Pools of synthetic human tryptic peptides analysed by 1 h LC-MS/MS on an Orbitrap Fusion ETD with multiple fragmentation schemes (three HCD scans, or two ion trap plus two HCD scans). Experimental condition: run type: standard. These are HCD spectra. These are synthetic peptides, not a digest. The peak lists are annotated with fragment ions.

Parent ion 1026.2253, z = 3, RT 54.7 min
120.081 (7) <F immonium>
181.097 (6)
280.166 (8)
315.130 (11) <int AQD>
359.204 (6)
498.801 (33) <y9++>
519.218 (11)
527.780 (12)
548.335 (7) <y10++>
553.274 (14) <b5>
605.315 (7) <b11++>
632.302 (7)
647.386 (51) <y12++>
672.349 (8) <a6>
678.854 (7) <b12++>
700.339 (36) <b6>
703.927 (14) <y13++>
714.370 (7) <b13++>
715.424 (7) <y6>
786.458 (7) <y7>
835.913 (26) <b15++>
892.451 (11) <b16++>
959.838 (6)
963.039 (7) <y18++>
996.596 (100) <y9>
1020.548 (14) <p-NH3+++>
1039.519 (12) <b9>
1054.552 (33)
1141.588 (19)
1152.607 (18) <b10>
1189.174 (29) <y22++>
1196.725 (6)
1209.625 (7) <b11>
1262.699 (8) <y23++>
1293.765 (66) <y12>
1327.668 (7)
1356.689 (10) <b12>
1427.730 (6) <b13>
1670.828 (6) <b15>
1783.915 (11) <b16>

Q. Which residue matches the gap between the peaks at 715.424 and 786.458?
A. The observed gap, 71.034, agrees with the residue mass of alanine (A), 71.037.

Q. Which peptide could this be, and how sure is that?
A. SLSQHFPELLGFAQDLPTVPLAAKVNQR
Assignment confidence: almost certain
Competing matches: none

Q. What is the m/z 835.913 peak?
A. Ion b15++ is the peak at m/z 835.913: the first 15 residues (SLSQHFPELLGFAQD), charge 2+.

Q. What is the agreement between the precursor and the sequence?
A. Calculated m/z 1026.2241 implies an error of +1.1 ppm.